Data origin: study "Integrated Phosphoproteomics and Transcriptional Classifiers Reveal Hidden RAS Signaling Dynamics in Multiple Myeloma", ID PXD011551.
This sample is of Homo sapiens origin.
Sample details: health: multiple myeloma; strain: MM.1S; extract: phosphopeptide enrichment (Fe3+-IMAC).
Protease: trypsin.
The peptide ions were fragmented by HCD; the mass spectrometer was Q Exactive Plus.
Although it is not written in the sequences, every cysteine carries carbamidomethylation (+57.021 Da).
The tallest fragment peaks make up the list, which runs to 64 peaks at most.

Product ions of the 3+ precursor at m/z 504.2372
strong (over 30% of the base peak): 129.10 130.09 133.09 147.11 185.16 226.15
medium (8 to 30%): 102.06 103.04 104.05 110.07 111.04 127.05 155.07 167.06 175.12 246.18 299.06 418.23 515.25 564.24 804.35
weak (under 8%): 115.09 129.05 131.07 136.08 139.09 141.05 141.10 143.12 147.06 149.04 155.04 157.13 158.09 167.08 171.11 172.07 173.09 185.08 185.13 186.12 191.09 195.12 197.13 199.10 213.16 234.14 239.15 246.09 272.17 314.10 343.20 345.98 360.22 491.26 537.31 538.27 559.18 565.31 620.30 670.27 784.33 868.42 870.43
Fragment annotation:
y1+ +K 147.11
y2+ +V 246.18
y3+ +N 360.22
y4+ +M 491.26
y5+ +E 620.30
y9++ 564.24
b2+ +VL 213.16
y1-H2O+ 129.10
y1-NH3+ 130.09
y3-NH3+ 343.20
y7-H3PO4+ 804.35
y9-H3PO4++ 515.25
a2+ 185.16
immonium E 102.06
immonium M 104.05
What it could be:
- VLGNPKS[+79.9663]DEMNVK | almost certain
Mods: phosphorylation on S7
Theoretical neutral mass: 1509.6898 Da
Error: -0.0 ppm
Matched intensity: 47%
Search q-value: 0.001
Protein: Myosin light polypeptide 6 (MYL6, P60660)
Taxon: Homo sapiens